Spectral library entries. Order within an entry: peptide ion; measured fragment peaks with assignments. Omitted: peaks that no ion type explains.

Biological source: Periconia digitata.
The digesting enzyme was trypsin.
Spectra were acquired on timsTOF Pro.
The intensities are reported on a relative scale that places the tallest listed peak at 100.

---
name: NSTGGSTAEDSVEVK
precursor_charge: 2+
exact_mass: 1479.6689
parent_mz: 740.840
masses: [360.146,375.225,417.170,474.288,504.207,561.328,605.250,659.256,676.342,805.389,876.429,977.473,1064.490,1106.455,1121.533,1122.536,1160.544,1178.548,1261.572,1279.605,1348.599,1366.640,1480.668]
heights: [1.3,1.7,1.5,1.5,3.7,4.4,1.9,1.8,10.6,6.4,12.8,14.4,2.7,2.5,3.9,4.1,1.7,18.3,20.0,20.0,4.0,6.5,100.0]
ann: ["b4","y3","b5","y4","b6","y5","b7","b8-NH3","y6","y7","y8","y9","y10","b12","y11","y11 isotope","y12-H2O","y12","y13-H2O","y13","y14-H2O","y14","prec"]
Estimated probability: 0.99

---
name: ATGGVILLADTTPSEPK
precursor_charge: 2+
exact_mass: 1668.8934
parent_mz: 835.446
masses: [314.135,373.203,383.263,386.200,471.291,481.275,499.285,557.287,584.371,586.313,612.370,658.337,707.446,725.453,759.381,796.489,826.452,874.416,911.504,945.449,1012.579,1058.535,1153.605,1171.620,1284.696,1408.704]
heights: [6.9,5.2,5.2,22.3,8.5,3.7,36.1,31.0,12.5,3.8,37.5,11.2,14.1,20.2,10.1,13.6,6.7,47.9,4.7,84.7,5.1,100.0,3.9,46.4,36.5,3.5]
ann: ["internal PSE","y3","internal GVIL","b5","a6","b6-H2O","b6","y5","a7","y11++","b7","y6","b8-H2O","b8","y7","b9","prec-H2O++","y8","b10","y9","b11","y10","y11-H2O","y11","y12","b15-H2O"]
Estimated probability: 0.99